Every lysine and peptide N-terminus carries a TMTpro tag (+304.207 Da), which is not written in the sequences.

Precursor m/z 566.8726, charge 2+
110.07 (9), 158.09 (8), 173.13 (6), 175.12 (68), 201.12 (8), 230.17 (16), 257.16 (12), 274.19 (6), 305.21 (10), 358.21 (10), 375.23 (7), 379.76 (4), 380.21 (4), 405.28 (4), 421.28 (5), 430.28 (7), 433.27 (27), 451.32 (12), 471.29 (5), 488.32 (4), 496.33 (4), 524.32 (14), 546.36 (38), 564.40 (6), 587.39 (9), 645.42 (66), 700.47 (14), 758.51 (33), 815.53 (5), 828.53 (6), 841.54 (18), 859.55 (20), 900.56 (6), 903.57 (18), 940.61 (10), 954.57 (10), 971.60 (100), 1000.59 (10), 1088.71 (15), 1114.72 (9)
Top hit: QLVLTVR, 0.99
Modified residues: only the fixed ones
Chemical formula: C45[13C]7H94N12[15N]2O13
Precursor error: +0.5 ppm
Share of listed intensity explained: 60%
Backbone bonds with an ion: 6 of 6
Protein: Synaptopodin 2-like protein (Synpo2l, Q8BWB1)
Location: 76-82
Organism: Mus musculus
Precursor neutral mass: 1131.731 Da
Residues the ladder does not order: none
Fragment annotation: 175.12 is y1, 274.19 is y2, 375.23 is y3, 488.32 is y4, 587.39 is y5, 700.47 is y6, 433.27 is b1, 546.36 is b2, 645.42 is b3, 758.51 is b4, 859.55 is b5, 158.09 is y1-NH3, 257.16 is y2-NH3, 358.21 is y3-NH3, 471.29 is y4-NH3, 841.54 is b5-H2O, 940.61 is b6-H2O, 405.28 is a1, 173.13 is internal TV-CO, 201.12 is internal TV, 305.21 is cleaved tag

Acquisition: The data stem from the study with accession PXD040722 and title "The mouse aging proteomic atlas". The sample under study is from Mus musculus. The sample: strain: C57BL/6J; genotype: wild type; mixed in run: ages 6, 15, 24 and 30 months. The protein sample was treated with trypsin for digestion. The instrument in this experiment was Orbitrap Fusion Lumos.